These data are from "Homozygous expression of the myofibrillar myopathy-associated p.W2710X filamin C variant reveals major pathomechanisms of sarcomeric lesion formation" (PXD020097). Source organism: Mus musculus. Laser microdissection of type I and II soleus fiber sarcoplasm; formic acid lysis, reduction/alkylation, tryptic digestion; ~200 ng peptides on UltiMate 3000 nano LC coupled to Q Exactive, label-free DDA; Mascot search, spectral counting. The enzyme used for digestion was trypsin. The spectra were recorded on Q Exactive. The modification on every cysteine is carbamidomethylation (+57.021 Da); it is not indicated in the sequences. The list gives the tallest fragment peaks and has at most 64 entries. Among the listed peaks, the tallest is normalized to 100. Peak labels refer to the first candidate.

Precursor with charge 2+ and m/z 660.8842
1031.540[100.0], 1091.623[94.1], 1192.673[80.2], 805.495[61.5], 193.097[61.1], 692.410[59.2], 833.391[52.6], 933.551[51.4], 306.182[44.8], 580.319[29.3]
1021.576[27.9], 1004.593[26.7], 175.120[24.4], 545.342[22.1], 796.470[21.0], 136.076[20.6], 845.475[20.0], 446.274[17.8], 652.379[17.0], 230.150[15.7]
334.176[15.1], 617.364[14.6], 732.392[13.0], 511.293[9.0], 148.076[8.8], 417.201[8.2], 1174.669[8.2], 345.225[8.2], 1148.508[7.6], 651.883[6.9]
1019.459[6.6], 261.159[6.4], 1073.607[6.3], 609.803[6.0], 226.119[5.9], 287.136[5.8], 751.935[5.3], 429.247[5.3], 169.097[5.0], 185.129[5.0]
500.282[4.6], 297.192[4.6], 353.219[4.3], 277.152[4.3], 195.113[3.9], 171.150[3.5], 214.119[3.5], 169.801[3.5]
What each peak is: y(1) = 175.120, b(2) = 230.150, LF internal = 261.159, SAQ internal = 287.136, b(6)-H2O^2 = 306.182, y(3) = 345.225, y(4)-NH3 = 429.247, y(4) = 446.274, y(5) = 545.342, precursor-H2O^2 = 651.883, precursor-NH3^2 = 652.379, y(6) = 692.410, y(7) = 805.495, y(8) = 933.551, y(9) = 1004.593, y(10)-H2O = 1073.607, y(10) = 1091.623, y(11)-H2O = 1174.669, y(11) = 1192.673
Matches: {"KTSAQLFVTGIR": "99%"}
Modifications: none
Formula: C59H101N17O17
Calculated monoisotopic mass: 1319.7561 Da
Error: -1.7 ppm
Explained intensity: 54%
Protein: Titin (Ttn, A2ASS6)
Neutral mass: 1319.754 Da
Probable co-eluting peptide: YKGELDESLLR (2+), giving y(5) = 617.364, y(6) = 732.392, y(7) = 845.475, y(9) = 1031.540